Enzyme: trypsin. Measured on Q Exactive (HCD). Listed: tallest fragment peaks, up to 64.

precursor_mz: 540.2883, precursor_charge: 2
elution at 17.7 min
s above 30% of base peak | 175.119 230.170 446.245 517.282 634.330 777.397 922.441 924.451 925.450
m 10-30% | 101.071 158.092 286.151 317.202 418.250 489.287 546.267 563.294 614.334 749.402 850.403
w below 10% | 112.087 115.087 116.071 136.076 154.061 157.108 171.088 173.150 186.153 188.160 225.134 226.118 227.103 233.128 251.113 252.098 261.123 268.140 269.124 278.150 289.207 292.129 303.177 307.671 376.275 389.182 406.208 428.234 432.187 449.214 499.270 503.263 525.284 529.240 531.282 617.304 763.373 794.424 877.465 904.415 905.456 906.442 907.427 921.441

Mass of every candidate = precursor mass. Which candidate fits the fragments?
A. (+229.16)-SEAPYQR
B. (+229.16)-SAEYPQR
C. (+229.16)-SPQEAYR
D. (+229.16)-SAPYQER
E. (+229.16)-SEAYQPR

A, sequence (+229.16)-SEAPYQR.

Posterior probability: 99%
Annotated peaks:
- 101.071: Imm-Q
- 112.087: Imm-R-17
- 136.076: Imm-Y
- 157.108: y1-18
- 158.092: y1-17
- 175.119: y1
- 230.170: whole tag
- 233.128: internal-PY-28
- 261.123: internal-PY
- 286.151: y2-17
- 289.207: a1
- 292.129: internal-YQ
- 303.177: y2
- 317.202: b1
- 389.182: internal-PYQ
- 418.250: a2
- 428.234: b2-18
- 446.245: b2
- 449.214: y3-17
- 489.287: a3
- 499.270: b3-18
- 517.282: b3
- 531.282: precursor-18^2+
- 546.267: y4-17
- 563.294: y4
- 614.334: b4
- 617.304: y5-17
- 634.330: y5
- 749.402: a5
- 763.373: y6
- 777.397: b5
- 877.465: a6
- 905.456: b6